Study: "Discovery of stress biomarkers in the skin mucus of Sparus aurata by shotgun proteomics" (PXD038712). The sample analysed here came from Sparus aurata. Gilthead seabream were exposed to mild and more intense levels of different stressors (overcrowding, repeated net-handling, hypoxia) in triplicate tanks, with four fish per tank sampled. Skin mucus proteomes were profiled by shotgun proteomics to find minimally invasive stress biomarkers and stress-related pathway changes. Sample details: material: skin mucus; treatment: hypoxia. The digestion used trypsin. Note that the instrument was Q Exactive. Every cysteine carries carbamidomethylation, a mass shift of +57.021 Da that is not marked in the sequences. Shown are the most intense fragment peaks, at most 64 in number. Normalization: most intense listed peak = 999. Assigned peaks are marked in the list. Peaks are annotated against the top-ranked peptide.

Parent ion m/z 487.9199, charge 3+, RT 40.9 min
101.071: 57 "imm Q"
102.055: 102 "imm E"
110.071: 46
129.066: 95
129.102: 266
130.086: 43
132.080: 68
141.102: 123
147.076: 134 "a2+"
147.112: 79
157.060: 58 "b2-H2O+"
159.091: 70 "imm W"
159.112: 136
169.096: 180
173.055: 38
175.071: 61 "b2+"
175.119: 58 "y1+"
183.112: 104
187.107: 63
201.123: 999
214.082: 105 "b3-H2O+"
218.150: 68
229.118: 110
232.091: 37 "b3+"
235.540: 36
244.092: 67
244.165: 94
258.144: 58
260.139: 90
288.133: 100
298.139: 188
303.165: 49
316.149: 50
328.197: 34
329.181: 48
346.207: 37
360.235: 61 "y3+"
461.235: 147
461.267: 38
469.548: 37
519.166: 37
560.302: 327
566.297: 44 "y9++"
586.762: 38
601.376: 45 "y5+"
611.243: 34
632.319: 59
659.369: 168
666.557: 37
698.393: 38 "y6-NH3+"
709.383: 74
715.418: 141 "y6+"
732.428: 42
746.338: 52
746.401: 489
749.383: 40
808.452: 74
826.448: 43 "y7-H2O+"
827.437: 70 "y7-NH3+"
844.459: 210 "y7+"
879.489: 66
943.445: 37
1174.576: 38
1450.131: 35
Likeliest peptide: SSGVTWENLQGKR
Confidence in the match: confident
PTMs: none; Precursor mass error: +0.5 ppm; Intensity explained: 21%; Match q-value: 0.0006
Likely interfering peptide: DLSVVDQAK, charge 2, m/z 487.76; its peaks: y1+ 147.112, y2+ 218.150, b2+ 229.118, b3+ 316.149, y3+ 346.207, y4+ 461.235, y5+ 560.302, y6+ 659.369, y7+ 746.401